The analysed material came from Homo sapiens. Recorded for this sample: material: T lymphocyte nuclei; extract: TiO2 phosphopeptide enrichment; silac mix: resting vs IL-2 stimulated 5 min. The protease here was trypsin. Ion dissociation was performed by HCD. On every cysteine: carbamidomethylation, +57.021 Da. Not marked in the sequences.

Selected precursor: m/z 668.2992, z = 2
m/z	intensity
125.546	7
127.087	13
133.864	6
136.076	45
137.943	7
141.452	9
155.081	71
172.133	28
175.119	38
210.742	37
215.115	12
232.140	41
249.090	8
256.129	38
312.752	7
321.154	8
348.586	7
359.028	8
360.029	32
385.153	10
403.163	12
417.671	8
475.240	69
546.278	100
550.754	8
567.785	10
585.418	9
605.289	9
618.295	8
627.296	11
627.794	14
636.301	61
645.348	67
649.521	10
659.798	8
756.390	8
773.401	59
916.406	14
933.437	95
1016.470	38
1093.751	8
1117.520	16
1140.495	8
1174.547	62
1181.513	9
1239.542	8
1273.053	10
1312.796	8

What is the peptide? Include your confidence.
PGTM(+15.99)CQVAGWGR
Confidence: 99%

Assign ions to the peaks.
175.119 (y1) | 232.140 (y2) | 475.240 (y4) | 546.278 (y5) | 645.348 (y6) | 773.401 (y7) | 933.437 (y8) | 1181.513 (y10) | 155.081 (b2) | 256.129 (b3) | 403.163 (b4) | 215.115 (y2-NH3) | 916.406 (y8-NH3) | 1016.470 (y9-CH4SO) | 1117.520 (y10-CH4SO) | 1174.547 (y11-CH4SO) | 385.153 (b4-H2O) | 127.087 (a2) | 636.301 (prec-CH4SO^2) | 249.090 (internal-TM(+15.99))